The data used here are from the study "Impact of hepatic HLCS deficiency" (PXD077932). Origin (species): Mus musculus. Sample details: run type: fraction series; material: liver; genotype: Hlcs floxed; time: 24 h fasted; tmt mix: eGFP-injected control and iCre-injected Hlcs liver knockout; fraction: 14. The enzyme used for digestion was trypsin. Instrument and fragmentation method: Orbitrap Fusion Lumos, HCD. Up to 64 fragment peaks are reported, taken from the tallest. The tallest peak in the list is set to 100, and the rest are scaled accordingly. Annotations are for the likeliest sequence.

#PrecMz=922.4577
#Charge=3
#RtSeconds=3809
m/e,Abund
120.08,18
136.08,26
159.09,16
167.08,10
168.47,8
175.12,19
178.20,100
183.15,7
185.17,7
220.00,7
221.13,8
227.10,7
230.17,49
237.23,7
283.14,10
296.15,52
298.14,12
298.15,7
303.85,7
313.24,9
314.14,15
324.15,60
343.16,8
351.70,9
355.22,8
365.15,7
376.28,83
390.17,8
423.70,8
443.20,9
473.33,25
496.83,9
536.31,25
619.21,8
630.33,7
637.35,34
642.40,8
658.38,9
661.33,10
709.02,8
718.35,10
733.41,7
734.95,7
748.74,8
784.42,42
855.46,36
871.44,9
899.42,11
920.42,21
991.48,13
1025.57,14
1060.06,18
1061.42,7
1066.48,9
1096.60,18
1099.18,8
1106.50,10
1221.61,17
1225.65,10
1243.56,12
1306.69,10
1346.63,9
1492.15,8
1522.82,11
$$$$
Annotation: immonium F (120.08), immonium W (159.09), intact tag (230.17), a2 (296.15), b2 (324.15), y1 (376.28), b3-H2O (443.20), y2 (536.31), y3 (637.35), y4 (784.42), y5 (855.46), b16²⁺ (899.42), b18²⁺ (991.48), y7 (1025.57), y17²⁺ (1060.06), y8 (1096.60), y20²⁺ (1221.61), y9 (1225.65), b10 (1243.56), y12 (1522.82)
Call: HWHADLRPDDSPLEAGLAFTC[Carbamidomethyl]K[TMT6plex]
Estimated confidence: 0.99
Modifications: carbamidomethylation on C21 and a TMT 6/10/11-plex tag on K22 | Theoretical neutral mass: 2764.3594 Da | Mass error: -2.9 ppm | Explained intensity: 51% | Bonds covered: 12 of 21 | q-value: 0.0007 | Protein's organism: Mus musculus | Order not fixed by the main ion series: H1-W2, H3-D5, L6-D10, S11-L13